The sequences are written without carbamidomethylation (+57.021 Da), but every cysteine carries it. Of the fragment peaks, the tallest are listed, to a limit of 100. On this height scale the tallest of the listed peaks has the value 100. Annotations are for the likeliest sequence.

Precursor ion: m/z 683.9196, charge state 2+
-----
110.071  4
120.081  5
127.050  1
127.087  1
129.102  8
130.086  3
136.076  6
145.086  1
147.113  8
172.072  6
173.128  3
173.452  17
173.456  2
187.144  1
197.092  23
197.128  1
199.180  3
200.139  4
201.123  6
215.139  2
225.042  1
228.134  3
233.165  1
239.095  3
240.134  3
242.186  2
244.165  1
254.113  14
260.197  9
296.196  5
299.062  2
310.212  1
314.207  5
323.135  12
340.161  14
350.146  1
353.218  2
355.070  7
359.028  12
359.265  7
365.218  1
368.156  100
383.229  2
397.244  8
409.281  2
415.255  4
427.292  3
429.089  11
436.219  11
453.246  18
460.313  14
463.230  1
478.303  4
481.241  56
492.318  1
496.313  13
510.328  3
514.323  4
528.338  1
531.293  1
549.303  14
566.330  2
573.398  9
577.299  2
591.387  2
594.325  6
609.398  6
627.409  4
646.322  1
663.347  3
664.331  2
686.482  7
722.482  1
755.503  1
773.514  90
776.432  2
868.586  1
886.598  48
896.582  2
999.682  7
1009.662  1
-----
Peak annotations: y1 +K at 147.113; y2 +L at 260.197; y3 +V at 359.265; y4 +T at 460.313; y5 +L at 573.398; y6 +L at 686.482; y7 +S at 773.514; y8 +I at 886.598; y9 +L at 999.682; b2 +VN[Ammonia-loss] at 197.092; b3 +G at 254.113; b4 +N at 368.156; b5 +L at 481.241; b6 +I at 594.325; y1-H2O at 129.102; y1-NH3 at 130.086; y2-H2O at 242.186; y7-H2O at 755.503; y8-H2O at 868.586; b4-H2O at 350.146; b5-H2O at 463.230; b6-NH3 at 577.299; b7-H2O at 663.347; b7-NH3 at 664.331; b8-H2O at 776.432; a4 at 340.161; a5 at 453.246; a6 at 566.330; internal GN at 172.072; internal IS-CO at 173.128; internal LT-CO at 187.144; internal LT-H2O at 197.128; internal NL-CO at 200.139; internal IS at 201.123; internal LT at 215.139; internal NL at 228.134; internal LIS-H2O at 296.196; internal LIS at 314.207; internal SLLT at 415.255; internal LISL at 427.292
Candidate: VN[Ammonia-loss]GNLISLLTVLK - 70%

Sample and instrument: Species listed for the study: Sulfurospirillum multivorans and Sulfurospirillum cavolei NBRC 109482. Protease used: trypsin. Acquisition details: instrument Orbitrap Fusion, fragmentation HCD.